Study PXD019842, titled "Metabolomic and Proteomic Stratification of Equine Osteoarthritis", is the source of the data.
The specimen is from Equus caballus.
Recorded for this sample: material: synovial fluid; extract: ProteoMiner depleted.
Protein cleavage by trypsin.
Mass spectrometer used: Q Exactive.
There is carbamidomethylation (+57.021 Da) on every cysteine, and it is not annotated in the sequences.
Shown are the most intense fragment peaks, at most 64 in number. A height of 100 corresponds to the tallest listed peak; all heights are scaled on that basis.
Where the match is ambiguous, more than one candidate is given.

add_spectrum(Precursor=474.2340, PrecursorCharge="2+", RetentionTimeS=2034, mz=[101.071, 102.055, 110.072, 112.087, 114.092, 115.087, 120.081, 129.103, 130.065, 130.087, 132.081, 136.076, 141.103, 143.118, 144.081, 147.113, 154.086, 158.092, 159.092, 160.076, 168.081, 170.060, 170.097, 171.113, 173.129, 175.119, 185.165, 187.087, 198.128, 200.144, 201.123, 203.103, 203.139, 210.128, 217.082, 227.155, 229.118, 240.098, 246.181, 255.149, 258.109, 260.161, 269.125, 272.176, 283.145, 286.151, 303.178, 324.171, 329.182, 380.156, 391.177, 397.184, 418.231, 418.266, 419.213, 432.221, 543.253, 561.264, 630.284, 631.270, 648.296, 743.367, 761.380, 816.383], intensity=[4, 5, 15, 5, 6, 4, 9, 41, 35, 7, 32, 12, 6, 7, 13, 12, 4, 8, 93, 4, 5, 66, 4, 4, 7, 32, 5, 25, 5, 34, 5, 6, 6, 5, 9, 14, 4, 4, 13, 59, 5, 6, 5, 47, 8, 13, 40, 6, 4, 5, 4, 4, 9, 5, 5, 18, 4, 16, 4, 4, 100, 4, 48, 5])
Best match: WLSEEQR
Certainty: 0.99
Monoisotopic mass: 946.4508 Da
Precursor mass error: +2.7 ppm
Explained intensity: 48%
Cleavages seen: 6 of 6
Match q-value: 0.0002
Taxon: Equus caballus
Fragment matches: y1 (175.119) | y2 (303.178) | y3 (432.221) | y4 (561.264) | y5 (648.296) | y6 (761.380) | y1-NH3 (158.092) | y2-NH3 (286.151) | y4-H2O (543.253) | y5-H2O (630.284) | y5-NH3 (631.270) | y6-H2O (743.367) | a2 (272.176) | internal LS-CO (173.129) | internal LS (201.123) | internal SE (217.082) | internal EQ-H2O (240.098) | internal EQ (258.109) | Imm-Q (101.071) | Imm-E (102.055) | Imm-R-NH3 (112.087) | Imm-W (159.092)